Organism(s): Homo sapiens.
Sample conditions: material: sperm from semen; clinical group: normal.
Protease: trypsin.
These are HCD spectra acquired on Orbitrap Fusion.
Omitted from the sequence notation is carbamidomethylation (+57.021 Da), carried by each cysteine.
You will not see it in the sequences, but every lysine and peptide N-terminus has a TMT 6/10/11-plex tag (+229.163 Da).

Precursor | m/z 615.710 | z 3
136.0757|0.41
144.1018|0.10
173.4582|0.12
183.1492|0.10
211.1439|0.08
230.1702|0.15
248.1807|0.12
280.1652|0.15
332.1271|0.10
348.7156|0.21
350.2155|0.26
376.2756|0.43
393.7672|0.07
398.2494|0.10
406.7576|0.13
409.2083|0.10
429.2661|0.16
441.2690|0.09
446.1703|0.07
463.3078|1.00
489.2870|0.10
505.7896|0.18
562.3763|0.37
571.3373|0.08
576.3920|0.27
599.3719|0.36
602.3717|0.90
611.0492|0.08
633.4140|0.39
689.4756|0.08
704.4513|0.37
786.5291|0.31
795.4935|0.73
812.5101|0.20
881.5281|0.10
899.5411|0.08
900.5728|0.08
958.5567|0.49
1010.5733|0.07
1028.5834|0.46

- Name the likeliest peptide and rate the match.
  TSALPISEIAAVSK - 0.99

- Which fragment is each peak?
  {"463.31": "y2", "602.37": "b4", "1028.58": "b8", "376.28": "y1", "633.41": "y4", "562.38": "y3", "704.45": "y5", "812.51": "b6", "230.17": "whole tag", "881.53": "b7-H2O", "183.15": "int(LP-CO)", "489.29": "b3", "899.54": "b7", "211.14": "int(LP)", "1010.57": "b8-H2O"}

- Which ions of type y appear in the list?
  y1, y2, y3, y4 and y5.

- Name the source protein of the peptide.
  Trifunctional enzyme subunit alpha, mitochondrial (HADHA, P40939), residues 476 to 489.

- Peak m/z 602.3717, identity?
  It is b4 at m/z 602.3717: the first 4 residues (TSAL), charge 1+.